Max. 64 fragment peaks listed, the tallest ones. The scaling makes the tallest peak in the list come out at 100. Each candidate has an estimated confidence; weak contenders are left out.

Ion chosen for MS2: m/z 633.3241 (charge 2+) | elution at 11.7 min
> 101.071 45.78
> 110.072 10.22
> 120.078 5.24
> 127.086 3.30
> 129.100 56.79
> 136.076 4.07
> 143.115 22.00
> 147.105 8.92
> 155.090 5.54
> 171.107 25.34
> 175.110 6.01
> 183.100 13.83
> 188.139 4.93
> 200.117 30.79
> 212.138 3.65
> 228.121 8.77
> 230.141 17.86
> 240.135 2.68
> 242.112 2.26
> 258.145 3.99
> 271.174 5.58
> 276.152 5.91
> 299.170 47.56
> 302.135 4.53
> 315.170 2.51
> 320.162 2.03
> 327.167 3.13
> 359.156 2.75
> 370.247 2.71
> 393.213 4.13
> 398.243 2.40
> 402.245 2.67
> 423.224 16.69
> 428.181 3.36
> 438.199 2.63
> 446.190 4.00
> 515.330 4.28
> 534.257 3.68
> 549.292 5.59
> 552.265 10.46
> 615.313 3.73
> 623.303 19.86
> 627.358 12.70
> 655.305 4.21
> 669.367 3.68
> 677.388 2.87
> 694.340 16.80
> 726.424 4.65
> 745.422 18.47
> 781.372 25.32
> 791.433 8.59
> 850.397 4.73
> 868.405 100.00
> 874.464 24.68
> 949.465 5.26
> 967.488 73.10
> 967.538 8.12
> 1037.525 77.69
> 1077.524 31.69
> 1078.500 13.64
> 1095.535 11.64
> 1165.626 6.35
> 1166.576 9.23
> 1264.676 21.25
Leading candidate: VAQVSSAAEFEK
Est. probability: 0.99
Formula: C55H88N14O20 | Calculated mass: 1264.6299 Da | Precursor error: +2.9 ppm | Matched intensity: 52% | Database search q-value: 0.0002 | Observed mass: 1264.634 Da | Residues the ladder does not order: E11-K12
Ion assignments: 276.152 y2 | 423.224 y3 | 552.265 y4 | 623.303 y5 | 694.340 y6 | 781.372 y7 | 868.405 y8 | 967.488 y9 | 1095.535 y10 | 1166.576 y11 | 299.170 b3 | 398.243 b4 | 258.145 y2-H2O | 534.257 y4-H2O | 850.397 y8-H2O | 949.465 y9-H2O | 1077.524 y10-H2O | 1078.500 y10-NH3 | 143.115 a2 | 271.174 a3 | 370.247 a4 | 359.156 SAAE internal | 101.071 imm Q

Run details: Enzymatic digestion was performed using trypsin.